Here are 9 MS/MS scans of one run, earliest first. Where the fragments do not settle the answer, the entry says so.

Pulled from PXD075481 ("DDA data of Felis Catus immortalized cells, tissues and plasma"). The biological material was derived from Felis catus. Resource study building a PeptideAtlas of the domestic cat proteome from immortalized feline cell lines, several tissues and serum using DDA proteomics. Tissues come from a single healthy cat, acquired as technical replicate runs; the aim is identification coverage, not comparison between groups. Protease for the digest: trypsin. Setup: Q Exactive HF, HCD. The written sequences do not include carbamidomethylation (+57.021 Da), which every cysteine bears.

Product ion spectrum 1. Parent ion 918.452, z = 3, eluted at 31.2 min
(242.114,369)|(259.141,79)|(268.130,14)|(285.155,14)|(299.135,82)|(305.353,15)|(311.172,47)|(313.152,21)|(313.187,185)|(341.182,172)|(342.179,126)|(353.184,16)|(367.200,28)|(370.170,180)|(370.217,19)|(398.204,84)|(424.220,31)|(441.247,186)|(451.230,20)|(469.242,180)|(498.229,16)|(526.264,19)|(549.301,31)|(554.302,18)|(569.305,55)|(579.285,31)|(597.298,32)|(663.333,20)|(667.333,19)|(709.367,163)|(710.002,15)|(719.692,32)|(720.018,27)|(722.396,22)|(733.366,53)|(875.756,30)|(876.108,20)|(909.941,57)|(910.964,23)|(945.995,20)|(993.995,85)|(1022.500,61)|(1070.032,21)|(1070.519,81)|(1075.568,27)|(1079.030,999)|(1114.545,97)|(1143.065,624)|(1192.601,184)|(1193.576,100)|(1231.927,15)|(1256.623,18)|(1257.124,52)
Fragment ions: {"1079.03": "y25^2+", "1143.07": "y27^2+", "242.11": "b3", "441.25": "a6", "1192.60": "y28^2+", "469.24": "b6", "370.17": "b5", "341.18": "internal P(ox)GAV", "709.37": "y16^2+", "342.18": "a5", "1114.55": "y26^2+", "994.00": "y23^2+", "398.20": "internal P(ox)GAVG", "299.14": "b4", "1070.52": "y25-NH3^2+", "1022.50": "y24^2+", "909.94": "y21^2+", "569.31": "a8", "1257.12": "y30^2+ 13C", "597.30": "b8", "579.29": "b8-H2O", "1075.57": "y13", "722.40": "y8", "313.15": "internal AP(ox)GA", "1070.03": "y25-H2O^2+", "451.23": "b6-H2O", "526.26": "b7", "1256.62": "y30^2+", "554.30": "y6", "353.18": "y8-NH3^2+", "268.13": "internal P(ox)GP", "285.16": "internal GAVG"}
First choice: GAP(ox)GAVGAP(ox)GPAGATGDRGEAGPAGPAGPAGPR
Reliability: possible, 40%
Could also be: other (possible, 60%)
Neutral mass: 2752.334 Da

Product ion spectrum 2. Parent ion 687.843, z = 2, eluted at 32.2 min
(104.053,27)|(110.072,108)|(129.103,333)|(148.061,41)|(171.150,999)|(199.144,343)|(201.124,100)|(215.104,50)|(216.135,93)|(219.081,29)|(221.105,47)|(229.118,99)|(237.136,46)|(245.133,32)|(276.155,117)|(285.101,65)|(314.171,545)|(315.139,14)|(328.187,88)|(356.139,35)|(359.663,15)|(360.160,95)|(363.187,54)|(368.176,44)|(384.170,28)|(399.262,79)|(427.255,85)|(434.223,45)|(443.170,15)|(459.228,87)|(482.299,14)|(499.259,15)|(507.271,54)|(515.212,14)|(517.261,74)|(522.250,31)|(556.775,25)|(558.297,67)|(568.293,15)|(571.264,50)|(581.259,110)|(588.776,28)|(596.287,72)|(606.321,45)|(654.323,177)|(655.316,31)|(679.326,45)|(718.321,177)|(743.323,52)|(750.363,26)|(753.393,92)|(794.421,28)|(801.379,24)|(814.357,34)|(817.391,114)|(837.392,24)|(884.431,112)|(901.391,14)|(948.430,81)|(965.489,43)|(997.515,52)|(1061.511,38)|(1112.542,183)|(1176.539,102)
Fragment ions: none made
First choice: no peptide assigned
Neutral mass: 1373.671 Da

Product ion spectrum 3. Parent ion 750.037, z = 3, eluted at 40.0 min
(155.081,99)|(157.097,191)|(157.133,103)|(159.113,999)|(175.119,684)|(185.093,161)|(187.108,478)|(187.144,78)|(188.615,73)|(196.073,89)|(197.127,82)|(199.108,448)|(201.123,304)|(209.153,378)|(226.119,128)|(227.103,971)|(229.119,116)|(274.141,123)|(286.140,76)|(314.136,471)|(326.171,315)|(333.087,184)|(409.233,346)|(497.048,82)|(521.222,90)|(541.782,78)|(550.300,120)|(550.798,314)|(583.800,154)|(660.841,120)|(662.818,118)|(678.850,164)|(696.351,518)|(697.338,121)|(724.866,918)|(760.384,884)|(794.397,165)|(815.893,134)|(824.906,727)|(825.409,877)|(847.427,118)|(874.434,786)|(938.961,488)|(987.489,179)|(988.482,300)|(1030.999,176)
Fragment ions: {"159.11": "a2", "227.10": "internal PE", "724.87": "y13^2+", "760.38": "y14^2+", "825.41": "y15^2+ 13C", "874.43": "y16^2+", "824.91": "y15^2+", "175.12": "y1", "696.35": "y12^2+", "938.96": "y17^2+", "187.11": "b2", "314.14": "internal SPE", "199.11": "internal PE-CO", "409.23": "y3", "326.17": "internal PEV", "201.12": "internal EV-CO", "157.10": "internal SP-CO", "987.49": "y18^2+", "1031.00": "y19^2+", "185.09": "internal SP", "583.80": "y10^2+", "815.89": "y15-H2O^2+", "226.12": "internal PQ", "274.14": "b3", "229.12": "internal EV", "155.08": "internal GP"}
First choice: SVSPEVEAGPQGCAAELRPHR via the M+1 peak
Reliability: confident, 99%
Bonds covered: 11 of 20 | Protein: Microtubule associated protein 1A (MAP1A, A0ABI7Z5R3) | Neutral mass: 2247.089 Da (M+1 peak)

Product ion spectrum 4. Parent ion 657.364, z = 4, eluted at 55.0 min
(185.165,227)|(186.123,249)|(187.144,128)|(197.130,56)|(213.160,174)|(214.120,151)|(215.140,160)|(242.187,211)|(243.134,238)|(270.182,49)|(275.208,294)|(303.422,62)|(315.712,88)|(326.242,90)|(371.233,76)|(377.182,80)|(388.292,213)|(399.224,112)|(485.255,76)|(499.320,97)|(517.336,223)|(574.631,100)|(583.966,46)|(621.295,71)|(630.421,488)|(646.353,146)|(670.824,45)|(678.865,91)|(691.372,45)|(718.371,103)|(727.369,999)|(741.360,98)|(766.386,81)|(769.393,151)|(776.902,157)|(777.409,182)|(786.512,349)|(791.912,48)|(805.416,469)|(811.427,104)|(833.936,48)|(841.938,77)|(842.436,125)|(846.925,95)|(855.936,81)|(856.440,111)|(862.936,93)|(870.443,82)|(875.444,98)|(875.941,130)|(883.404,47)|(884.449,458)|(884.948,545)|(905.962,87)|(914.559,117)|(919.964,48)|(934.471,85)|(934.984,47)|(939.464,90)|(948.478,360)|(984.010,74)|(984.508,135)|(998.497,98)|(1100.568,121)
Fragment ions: {"727.37": "b12^2+", "884.95": "b16^2+ 13C", "630.42": "y5", "805.42": "b14^2+", "884.45": "b16^2+", "948.48": "b18^2+", "786.51": "y7", "275.21": "y2", "243.13": "internal EL", "185.17": "a2", "517.34": "y4", "388.29": "y3", "242.19": "internal IK", "777.41": "b13^2+ 13C", "213.16": "b2", "215.14": "internal EL-CO", "776.90": "b13^2+", "875.94": "b16-NH3^2+", "914.56": "y9", "399.22": "internal GVLE", "856.44": "b15^2+ 13C", "811.43": "b7", "718.37": "b12-H2O^2+", "875.44": "b16-H2O^2+", "499.32": "y4-H2O", "846.93": "b15-H2O^2+", "939.46": "b18-H2O^2+", "315.71": "y5^2+", "855.94": "b15^2+", "485.26": "b12^3+", "270.18": "internal GVL", "919.96": "b17^2+", "691.37": "y19^3+"}
First choice: IVSRPEELREEDVGTGAGVLEIKK via the M+2 peak
Reliability: confident, 99%
Bonds covered: 14 of 23 | Protein: T-complex protein 1 subunit gamma (CCT3, A0ABI7XF76) | Neutral mass: 2625.427 Da (M+2 peak)

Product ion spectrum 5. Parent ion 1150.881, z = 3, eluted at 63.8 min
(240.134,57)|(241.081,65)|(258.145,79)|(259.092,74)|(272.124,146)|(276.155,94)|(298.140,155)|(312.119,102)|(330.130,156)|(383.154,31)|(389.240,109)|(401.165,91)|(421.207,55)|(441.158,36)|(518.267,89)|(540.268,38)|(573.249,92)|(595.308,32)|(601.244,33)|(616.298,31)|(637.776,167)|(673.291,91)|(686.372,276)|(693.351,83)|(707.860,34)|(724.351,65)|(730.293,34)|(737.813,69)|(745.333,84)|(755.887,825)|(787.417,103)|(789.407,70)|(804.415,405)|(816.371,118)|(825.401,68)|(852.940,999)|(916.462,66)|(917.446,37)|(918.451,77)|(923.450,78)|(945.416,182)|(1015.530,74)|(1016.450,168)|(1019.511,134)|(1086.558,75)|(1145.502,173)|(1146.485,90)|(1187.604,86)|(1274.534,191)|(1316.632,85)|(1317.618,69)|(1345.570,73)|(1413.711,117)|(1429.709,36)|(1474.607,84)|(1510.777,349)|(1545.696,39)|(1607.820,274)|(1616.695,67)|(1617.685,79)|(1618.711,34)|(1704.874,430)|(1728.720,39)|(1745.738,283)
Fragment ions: {"852.94": "y16^2+", "755.89": "y14^2+", "1704.87": "y16", "804.42": "y15^2+", "1510.78": "y14", "1745.74": "b16", "686.37": "y6", "1607.82": "y15", "1274.53": "b11", "945.42": "b8", "1145.50": "b10", "1016.45": "b9", "637.78": "b11^2+", "330.13": "internal EAE", "298.14": "internal AEP", "272.12": "internal AEA", "816.37": "b7", "1413.71": "y13", "389.24": "y3", "787.42": "y7", "312.12": "internal EAE-H2O", "276.16": "y2", "573.25": "b10^2+", "401.17": "internal EAEA", "673.29": "b12^2+", "1187.60": "y11", "1474.61": "b13", "745.33": "b6", "1617.69": "b15 13C", "258.15": "y2-H2O", "1086.56": "y10", "259.09": "internal EE", "1015.53": "y9", "1345.57": "b12", "737.81": "b13^2+", "1317.62": "y25^2+", "1616.70": "b15", "916.46": "y8", "241.08": "internal EE-H2O", "421.21": "internal EPPP", "1728.72": "b16-NH3", "540.27": "internal PAELE", "917.45": "y17^2+", "595.31": "internal PPETAV", "616.30": "b5"}
First choice: KTEEQEAEAEEAEAAEPPPPETAVETPAELEK via the M+1 peak
Reliability: confident, 99%
Bonds covered: 22 of 31 | Protein: A kinase-anchoring proteins AKAP-5 and AKAP-12 calmodulin (CaM)-binding domain-containing protein (AKAP12, A0ABI7Y1Y1) | Neutral mass: 3449.621 Da (M+1 peak)

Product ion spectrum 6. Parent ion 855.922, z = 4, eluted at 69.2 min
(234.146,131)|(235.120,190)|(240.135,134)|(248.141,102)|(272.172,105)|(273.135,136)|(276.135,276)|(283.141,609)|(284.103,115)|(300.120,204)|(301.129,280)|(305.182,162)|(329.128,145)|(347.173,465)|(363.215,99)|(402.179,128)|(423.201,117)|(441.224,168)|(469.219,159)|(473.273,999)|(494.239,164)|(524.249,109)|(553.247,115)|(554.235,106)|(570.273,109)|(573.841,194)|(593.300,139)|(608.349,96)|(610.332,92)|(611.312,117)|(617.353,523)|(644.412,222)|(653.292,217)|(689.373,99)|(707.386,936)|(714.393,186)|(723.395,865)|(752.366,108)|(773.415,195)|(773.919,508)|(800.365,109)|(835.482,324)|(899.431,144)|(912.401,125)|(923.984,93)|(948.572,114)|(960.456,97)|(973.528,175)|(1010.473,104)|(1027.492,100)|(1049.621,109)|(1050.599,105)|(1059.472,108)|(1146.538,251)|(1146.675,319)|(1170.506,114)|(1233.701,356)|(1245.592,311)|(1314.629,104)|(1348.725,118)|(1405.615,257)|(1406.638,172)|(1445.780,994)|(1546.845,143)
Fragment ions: {"473.27": "y5", "1445.78": "y14", "707.39": "y7", "723.40": "y14^2+", "283.14": "internal PAN", "617.35": "y12^2+", "773.92": "y15^2+", "347.17": "b3", "1233.70": "y12", "835.48": "y8", "1146.68": "y11", "1245.59": "b11", "301.13": "internal NW", "276.14": "internal FQ", "1405.62": "b12", "1146.54": "b10", "300.12": "internal PDS", "573.84": "y11^2+", "235.12": "internal PH", "714.39": "y14-H2O^2+", "494.24": "b4", "305.18": "y3", "469.22": "internal PANW", "329.13": "internal CPA", "1546.85": "y15", "273.14": "internal NW-CO", "240.14": "internal PAA", "234.15": "y2", "402.18": "internal NWT", "1348.73": "y13", "423.20": "internal FQF", "948.57": "y9", "1049.62": "y10", "570.27": "internal PANWT", "248.14": "internal FQ-CO", "689.37": "y7-H2O", "363.22": "internal KPH", "960.46": "b8", "608.35": "y12-H2O^2+", "923.98": "y17^2+", "610.33": "y6"}
First choice: AFQFVETHGEVCPANWTPDSPTIKPHPAASK via the M+1 peak
Reliability: probable, 95%
Bonds covered: 20 of 30 | Protein: Thioredoxin-dependent peroxide reductase, mitochondrial (PRDX3, A0ABI7WRS3) | Neutral mass: 3419.659 Da (M+1 peak)

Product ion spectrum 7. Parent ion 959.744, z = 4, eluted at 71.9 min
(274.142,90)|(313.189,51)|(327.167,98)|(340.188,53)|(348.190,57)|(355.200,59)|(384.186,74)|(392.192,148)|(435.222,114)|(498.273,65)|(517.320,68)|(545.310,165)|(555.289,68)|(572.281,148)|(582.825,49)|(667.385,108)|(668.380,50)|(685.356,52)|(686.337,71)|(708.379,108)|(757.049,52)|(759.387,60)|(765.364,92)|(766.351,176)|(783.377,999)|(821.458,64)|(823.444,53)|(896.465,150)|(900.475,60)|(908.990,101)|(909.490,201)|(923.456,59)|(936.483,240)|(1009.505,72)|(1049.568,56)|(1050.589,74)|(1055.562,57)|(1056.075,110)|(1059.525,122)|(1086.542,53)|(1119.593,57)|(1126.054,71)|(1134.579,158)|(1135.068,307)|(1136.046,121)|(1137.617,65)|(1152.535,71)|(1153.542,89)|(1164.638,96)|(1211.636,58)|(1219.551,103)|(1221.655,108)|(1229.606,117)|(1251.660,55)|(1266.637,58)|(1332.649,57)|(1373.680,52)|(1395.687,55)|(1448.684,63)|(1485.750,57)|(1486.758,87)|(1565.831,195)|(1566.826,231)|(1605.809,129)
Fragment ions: {"783.38": "y7", "1566.83": "b17 13C", "909.49": "b20^2+ 13C", "1565.83": "b17", "766.35": "y7-NH3", "545.31": "internal PPGPPV", "1134.58": "y20^2+", "896.47": "y8", "392.19": "y7^2+", "572.28": "y5", "1059.53": "y9", "1229.61": "b36^3+", "435.22": "y4", "1219.55": "y10", "908.99": "b20^2+", "327.17": "b4-H2O", "765.36": "y7-H2O", "274.14": "b3", "384.19": "b5-H2O", "1126.05": "y20-NH3^2+", "900.48": "b20-NH3^2+", "355.20": "internal PSAV", "1211.64": "b13", "348.19": "y3", "1055.56": "b23^2+", "1332.65": "y11", "823.44": "b18-NH3^2+", "685.36": "internal PPVYLD", "313.19": "internal KPS"}
First choice: TATAGPGNTKPSKPSAVPPGPPVYLDLCYIPNHSNSK via the M+3 peak
Reliability: probable, 85%
Could also be: other (unlikely, 15%)
Bonds covered: 14 of 36 | Protein: Microtubule associated protein 1B (MAP1B, A0ABI7Y8G7) | Neutral mass: 3834.947 Da (M+3 peak)

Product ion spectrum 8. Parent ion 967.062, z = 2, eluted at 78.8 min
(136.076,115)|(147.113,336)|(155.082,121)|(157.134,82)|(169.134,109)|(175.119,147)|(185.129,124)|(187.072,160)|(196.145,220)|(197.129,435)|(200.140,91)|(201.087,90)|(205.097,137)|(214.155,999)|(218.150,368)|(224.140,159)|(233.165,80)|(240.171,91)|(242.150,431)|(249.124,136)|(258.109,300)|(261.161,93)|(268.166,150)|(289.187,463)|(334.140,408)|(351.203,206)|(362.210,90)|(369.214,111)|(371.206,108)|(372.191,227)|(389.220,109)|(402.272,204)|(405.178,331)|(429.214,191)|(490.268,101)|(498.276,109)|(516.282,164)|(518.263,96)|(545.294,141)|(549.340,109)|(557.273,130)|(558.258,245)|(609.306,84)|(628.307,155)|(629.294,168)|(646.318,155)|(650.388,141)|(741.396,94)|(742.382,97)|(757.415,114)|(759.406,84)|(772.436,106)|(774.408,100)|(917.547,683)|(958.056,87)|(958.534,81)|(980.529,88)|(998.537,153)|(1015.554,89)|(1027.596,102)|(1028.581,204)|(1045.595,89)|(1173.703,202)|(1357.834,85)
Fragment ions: {"214.16": "a2", "917.55": "y9", "289.19": "y3", "242.15": "b2", "334.14": "internal FGE", "218.15": "y2", "147.11": "y1", "405.18": "internal FGEA", "258.11": "internal GEA", "558.26": "b5-NH3", "372.19": "b3-NH3", "402.27": "y4", "1028.58": "y10-NH3", "1173.70": "y11", "429.21": "b4-NH3", "629.29": "b6-NH3", "516.28": "internal PGITF", "187.07": "internal GE", "224.14": "b2-H2O", "646.32": "b6", "628.31": "b6-H2O", "998.54": "b9-NH3", "268.17": "internal PGI", "650.39": "y6", "205.10": "internal FG", "249.12": "internal TF", "557.27": "b5-H2O", "185.13": "internal AI", "155.08": "internal PG", "757.42": "b14-NH3^2+", "369.21": "internal PGIT", "389.22": "b3", "549.34": "y5", "371.21": "b3-H2O", "1027.60": "y10-H2O", "742.38": "b7-NH3", "741.40": "b7-H2O", "261.16": "internal IF", "200.14": "y2-H2O", "201.09": "internal EA", "362.21": "internal ITF", "1015.55": "b9", "1357.83": "y13", "759.41": "b7", "157.13": "internal AI-CO", "233.17": "internal IF-CO"}
First choice: QIFGEAIKQPGITFIAAK via the M+1 peak
Reliability: confident, 99%
Bonds covered: 12 of 17 | Neutral mass: 1932.109 Da (M+1 peak)

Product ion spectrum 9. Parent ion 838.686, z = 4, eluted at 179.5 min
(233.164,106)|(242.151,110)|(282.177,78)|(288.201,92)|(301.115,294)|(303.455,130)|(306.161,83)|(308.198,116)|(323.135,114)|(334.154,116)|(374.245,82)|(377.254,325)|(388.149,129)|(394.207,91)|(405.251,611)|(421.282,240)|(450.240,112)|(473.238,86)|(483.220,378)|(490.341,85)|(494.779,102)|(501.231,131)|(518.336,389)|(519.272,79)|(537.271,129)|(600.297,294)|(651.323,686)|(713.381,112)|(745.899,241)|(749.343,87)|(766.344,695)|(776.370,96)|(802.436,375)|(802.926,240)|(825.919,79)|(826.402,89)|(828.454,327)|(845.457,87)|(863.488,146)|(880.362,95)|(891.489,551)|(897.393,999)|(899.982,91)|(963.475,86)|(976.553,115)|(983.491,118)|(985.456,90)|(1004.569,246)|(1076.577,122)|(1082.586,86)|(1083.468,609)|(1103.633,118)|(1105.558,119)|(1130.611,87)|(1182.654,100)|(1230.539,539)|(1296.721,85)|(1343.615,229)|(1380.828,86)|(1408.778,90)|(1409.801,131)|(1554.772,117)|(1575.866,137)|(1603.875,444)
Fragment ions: {"897.39": "y7", "766.34": "y6", "651.32": "y5", "405.25": "internal LPPP", "1083.47": "y8", "1230.54": "y9", "1603.88": "b15", "518.34": "internal PPPII", "483.22": "b5-H2O", "802.44": "b15^2+", "301.12": "b3", "600.30": "b6", "1004.57": "b19^2+", "745.90": "b14^2+", "421.28": "internal PPII", "1343.62": "y10", "1575.87": "a15", "501.23": "b5", "388.15": "b4", "537.27": "y4", "308.20": "internal PPL", "334.15": "internal FW", "450.24": "y3", "713.38": "b7", "880.36": "y7-NH3", "473.24": "a5", "306.16": "internal FW-CO", "374.25": "internal IIF", "519.27": "y4-H2O", "825.92": "y13^2+"}
First choice: N(deam)GQSLVLPCRPPLGLPPPIIFWMDNSFQR via the M+1 peak
Reliability: probable, 85%
Could also be: other (unlikely, 15%)
Bonds covered: 16 of 28 | Protein: Neuronal cell adhesion molecule (NRCAM, A0ABI7X4R3) | Neutral mass: 3350.715 Da (M+1 peak)